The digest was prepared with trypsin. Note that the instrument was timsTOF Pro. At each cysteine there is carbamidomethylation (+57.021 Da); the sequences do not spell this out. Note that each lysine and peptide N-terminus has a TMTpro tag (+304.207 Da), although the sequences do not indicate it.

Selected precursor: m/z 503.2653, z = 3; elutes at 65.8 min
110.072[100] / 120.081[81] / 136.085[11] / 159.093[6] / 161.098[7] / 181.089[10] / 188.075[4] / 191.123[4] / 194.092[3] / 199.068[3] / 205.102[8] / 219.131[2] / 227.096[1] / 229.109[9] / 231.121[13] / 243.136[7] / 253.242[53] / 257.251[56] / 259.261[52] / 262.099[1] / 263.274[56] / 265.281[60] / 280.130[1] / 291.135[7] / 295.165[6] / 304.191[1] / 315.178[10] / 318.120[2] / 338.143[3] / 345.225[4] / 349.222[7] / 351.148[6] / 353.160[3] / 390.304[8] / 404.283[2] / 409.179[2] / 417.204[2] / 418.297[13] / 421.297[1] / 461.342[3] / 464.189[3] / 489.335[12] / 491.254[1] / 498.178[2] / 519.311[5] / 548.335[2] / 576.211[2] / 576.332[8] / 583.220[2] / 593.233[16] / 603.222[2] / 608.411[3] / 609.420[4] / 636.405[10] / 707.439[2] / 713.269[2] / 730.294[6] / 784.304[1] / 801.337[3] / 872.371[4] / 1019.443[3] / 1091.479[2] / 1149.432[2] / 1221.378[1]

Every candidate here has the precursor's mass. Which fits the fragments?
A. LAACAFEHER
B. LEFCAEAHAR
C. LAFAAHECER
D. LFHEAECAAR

It's C: LAFAAHECER.

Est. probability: 0.90
Ion assignments: 464.189: y3; 593.233: y4; 730.294: y5; 801.337: y6; 872.371: y7; 1019.443: y8; 418.297: b1; 489.335: b2; 636.405: b3; 707.439: b4; 576.211: y4-NH3; 713.269: y5-NH3; 784.304: y6-NH3; 390.304: a1; 461.342: a2; 608.411: a3; 338.143: internal AHE; 498.178: internal AHEC; 110.072: immonium H; 120.081: immonium F